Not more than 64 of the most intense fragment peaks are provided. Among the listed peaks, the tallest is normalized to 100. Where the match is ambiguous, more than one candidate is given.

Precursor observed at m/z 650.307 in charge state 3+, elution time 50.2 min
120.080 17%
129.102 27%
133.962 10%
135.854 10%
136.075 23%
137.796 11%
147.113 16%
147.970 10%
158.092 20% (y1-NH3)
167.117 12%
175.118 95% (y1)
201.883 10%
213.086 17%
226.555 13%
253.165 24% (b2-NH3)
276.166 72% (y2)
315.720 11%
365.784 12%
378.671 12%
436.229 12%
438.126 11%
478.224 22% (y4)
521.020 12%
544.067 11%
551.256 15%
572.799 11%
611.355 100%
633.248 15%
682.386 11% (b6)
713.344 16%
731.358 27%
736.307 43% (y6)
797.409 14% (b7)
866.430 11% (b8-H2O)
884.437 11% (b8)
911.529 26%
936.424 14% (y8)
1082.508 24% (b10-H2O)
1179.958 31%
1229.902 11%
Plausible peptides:
1) LRPISDDSESIEESDTR 99%
Modifications: none | Backbone bonds with an ion: 8 of 16 | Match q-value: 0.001 | Protein match: Centromere protein U (CENPU, Q71F23) | Residues: 132-148 | Protein's organism: Homo sapiens

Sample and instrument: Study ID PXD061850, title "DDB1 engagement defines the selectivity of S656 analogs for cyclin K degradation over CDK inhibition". The origin of the sample is Homo sapiens. Protein cleavage by trypsin. For these measurements the instrument was Q Exactive HF and fragmentation was done by HCD.